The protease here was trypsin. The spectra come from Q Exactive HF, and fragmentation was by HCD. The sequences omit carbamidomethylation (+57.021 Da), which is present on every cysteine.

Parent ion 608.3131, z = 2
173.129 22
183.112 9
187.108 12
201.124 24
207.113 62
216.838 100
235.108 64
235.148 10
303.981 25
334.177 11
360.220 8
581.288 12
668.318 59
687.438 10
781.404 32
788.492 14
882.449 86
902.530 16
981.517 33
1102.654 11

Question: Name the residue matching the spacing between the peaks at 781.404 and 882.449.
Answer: Gap: 101.045 | Match: threonine (T) | Residue mass: 101.048

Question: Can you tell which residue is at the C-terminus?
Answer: Arginine (R).

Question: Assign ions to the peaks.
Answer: 173.129: int VT-CO | 183.112: int VT-H2O | 201.124: int VT | 207.113: a2 | 235.108: b2 | 334.177: b3 | 581.288: y4 | 668.318: y5 | 781.404: y6 | 882.449: y7 | 981.517: y8

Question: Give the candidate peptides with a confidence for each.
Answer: AYVTLSCVFR (99%)

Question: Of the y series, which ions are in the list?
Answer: y4, y5, y6, y7 and y8.

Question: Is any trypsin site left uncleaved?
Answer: No, none.

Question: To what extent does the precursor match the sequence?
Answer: Referenced to the computed m/z of 608.3132, the error is -0.1 ppm.